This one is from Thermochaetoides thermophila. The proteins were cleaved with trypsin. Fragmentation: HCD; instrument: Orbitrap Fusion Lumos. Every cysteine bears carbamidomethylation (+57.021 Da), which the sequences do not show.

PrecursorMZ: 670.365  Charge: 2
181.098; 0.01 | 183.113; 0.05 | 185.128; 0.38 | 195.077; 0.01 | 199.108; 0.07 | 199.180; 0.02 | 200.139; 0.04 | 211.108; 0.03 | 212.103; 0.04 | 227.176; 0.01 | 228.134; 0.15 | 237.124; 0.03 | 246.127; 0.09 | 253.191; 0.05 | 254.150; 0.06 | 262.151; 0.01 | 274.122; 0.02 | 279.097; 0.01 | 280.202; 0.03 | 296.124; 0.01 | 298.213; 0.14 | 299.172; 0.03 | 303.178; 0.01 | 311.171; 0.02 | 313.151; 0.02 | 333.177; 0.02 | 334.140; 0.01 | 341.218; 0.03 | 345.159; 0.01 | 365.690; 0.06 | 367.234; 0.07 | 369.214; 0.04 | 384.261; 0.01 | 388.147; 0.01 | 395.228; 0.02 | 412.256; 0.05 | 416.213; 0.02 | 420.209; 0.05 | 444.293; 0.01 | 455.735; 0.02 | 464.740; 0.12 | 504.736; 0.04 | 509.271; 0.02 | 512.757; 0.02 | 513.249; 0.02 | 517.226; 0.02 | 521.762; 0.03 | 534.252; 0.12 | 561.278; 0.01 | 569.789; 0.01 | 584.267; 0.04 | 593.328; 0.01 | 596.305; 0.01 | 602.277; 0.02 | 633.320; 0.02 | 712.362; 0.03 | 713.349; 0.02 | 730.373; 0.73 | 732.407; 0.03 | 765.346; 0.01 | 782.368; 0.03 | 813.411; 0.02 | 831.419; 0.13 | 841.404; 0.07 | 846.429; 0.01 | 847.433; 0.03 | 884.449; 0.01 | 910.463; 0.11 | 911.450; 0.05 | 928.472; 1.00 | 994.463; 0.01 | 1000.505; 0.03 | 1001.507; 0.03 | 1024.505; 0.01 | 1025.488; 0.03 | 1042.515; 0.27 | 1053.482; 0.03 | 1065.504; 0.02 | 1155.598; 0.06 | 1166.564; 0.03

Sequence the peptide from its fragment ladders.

The precursor sits at m/z 670.365 with charge 2+, so the neutral mass is 1338.715 Da.

y series, C-terminal end first, starting from the mass of water plus a proton (19.018):
y 333.177: +314.159 = tentatively K + W, order unknown
y 420.209: +87.032 = S
y 534.252: +114.043 = N
y 633.320: +99.068 = V
y 730.373: +97.053 = P
y 831.419: +101.046 = T
y 928.472: +97.053 = P
y 1042.515: +114.043 = N
y 1155.598: +113.083 = L/I
Taking the last y ion from MH+ leaves 184.12 = tentatively A + L/I, order unknown

b series from the N-terminal end, starting value H+ (1.007):
b2 185.128: +184.121 = tentatively A + L/I, order unknown
b3 298.213: +113.085 = L/I
b4 412.256: +114.043 = N

What the steps support is [184.121 Da]LNPTPVNS[314.159 Da]; they leave the rest open. I and L are not distinguished.

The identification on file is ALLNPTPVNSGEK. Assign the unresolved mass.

AL weighs 184.121, for the gap of 184.121.
GEK weighs 314.159, for the gap of 314.159.
Whole peptide: calculated 1338.714 Da, measured 1338.715.

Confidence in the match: confident, 99%
Annotation: 181.10 int(PT-H2O) | 185.13 b2 | 199.11 int(PT) | 199.18 int(LL-CO) | 200.14 int(LN-CO) | 212.10 int(NP) | 227.18 int(LL) | 228.13 int(LN) | 280.20 b3-H2O | 298.21 b3 | 311.17 int(PVN) | 313.15 int(NPT) | 333.18 y3 | 341.22 int(LLN) | 365.69 y7²⁺ | 384.26 a4 | 388.15 int(NSGE) | 395.23 b4-NH3 | 412.26 b4 | 416.21 y8²⁺ | 420.21 y4 | 455.74 y9-H2O²⁺ | 464.74 y9²⁺ | 509.27 int(PTPVN) | 512.76 y10-H2O²⁺ | 513.25 y10-NH3²⁺ | 517.23 y5-NH3 | 521.76 y10²⁺ | 534.25 y5 | 569.79 y11-NH3²⁺ | 584.27 int(PVNSGE) | 593.33 b6-NH3 | 596.31 int(PTPVNS) | 633.32 y6 | 712.36 y7-H2O | 713.35 y7-NH3 | 730.37 y7 | 813.41 y8-H2O | 831.42 y8 | 910.46 y9-H2O | 911.45 y9-NH3 | 928.47 y9 | 1024.51 y10-H2O | 1025.49 y10-NH3 | 1042.52 y10 | 1155.60 y11